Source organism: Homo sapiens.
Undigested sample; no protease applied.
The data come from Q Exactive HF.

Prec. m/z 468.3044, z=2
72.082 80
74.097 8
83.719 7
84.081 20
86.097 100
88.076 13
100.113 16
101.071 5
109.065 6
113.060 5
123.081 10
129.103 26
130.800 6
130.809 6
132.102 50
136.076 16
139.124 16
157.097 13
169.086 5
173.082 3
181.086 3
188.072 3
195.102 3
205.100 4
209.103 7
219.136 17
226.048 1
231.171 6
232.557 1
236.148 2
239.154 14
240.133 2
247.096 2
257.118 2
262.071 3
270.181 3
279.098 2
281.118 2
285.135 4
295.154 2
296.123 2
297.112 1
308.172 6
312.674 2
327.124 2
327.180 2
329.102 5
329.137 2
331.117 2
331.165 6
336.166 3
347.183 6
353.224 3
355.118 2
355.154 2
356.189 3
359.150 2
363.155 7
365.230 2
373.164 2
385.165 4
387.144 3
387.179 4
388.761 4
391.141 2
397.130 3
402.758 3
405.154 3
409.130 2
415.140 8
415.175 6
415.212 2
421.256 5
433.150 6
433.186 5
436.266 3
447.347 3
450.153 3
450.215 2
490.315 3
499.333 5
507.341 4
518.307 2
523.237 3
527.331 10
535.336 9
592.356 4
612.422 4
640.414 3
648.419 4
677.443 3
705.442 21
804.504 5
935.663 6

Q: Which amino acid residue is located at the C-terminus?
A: Residue: leucine or isoleucine (L/I).

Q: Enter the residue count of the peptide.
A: 9 residues.

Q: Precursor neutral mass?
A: Subtract 1.00728 from the m/z and multiply the result by 2: 934.594 Da.

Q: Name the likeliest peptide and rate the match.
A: KVHAVIGVL
How sure: secure, 99%

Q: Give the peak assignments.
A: 132.102 y1 | 231.171 y2 | 365.230 b3 | 436.266 b4 | 535.336 b5 | 648.419 b6 | 705.442 b7 | 353.224 b7^2 | 804.504 b8 | 402.758 b8^2 | 270.181 y3-18 | 518.307 b5-17 | 507.341 a5 | 677.443 a7 | 129.103 int. GV-28 | 157.097 int. GV | 209.103 int. HA | 308.172 int. VHA | 421.256 int. HAVI | 72.082 immonium V | 84.081 immonium K-17 | 86.097 immonium L/I

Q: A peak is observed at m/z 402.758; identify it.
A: The signal at m/z 402.758 is annotated b8^2: the first 8 residues (KVHAVIGV), charge 2+.

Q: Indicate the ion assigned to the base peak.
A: m/z 86.097, ion immonium L/I, the immonium ion of leucine or isoleucine.

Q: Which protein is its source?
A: 26S proteasome regulatory subunit 4 (PSMC1, P62191), residues 155 to 163.